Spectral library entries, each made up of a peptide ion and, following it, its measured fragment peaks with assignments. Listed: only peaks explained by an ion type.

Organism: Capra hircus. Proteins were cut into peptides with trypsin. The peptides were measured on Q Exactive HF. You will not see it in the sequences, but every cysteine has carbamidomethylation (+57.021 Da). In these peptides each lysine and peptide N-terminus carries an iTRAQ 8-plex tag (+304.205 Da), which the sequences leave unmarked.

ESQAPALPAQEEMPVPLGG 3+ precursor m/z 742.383
-----
- 720.378 | 10000 "b4"
- 888.468 | 7374 "b6"
- 1001.554 | 7193 "b7"
- 343.198 | 7147 "y4"
- 649.343 | 5357 "b3"
- 297.156 | 4352 "int. QAP"
- 434.250 | 3765 "b1"
- 555.241 | 3141 "int. PAQEE"
- 246.146 | 2286 "y3"
- 686.279 | 1816 "int. PAQEEM"
- 692.385 | 1749 "a4"
- 101.071 | 1726 "immonium Q"
- 860.471 | 1721 "a6"
- 973.551 | 1631 "a7"
- 387.151 | 1496 "int. QEE"
- 521.282 | 1422 "b2"
- 268.167 | 1270 "int. PLG"
- 631.333 | 1196 "b3-18"
- 104.053 | 983 "immonium M"
- 621.349 | 834 "a3"
- 305.211 | 751 "cleaved tag"
- 503.275 | 718 "b2-18"
- 817.440 | 678 "b5"
- 1169.639 | 613 "b9"
- 702.373 | 598 "b4-18"
- 369.140 | 521 "int. QEE-18"
- 133.061 | 511 "y2"
-----
How sure: 0.99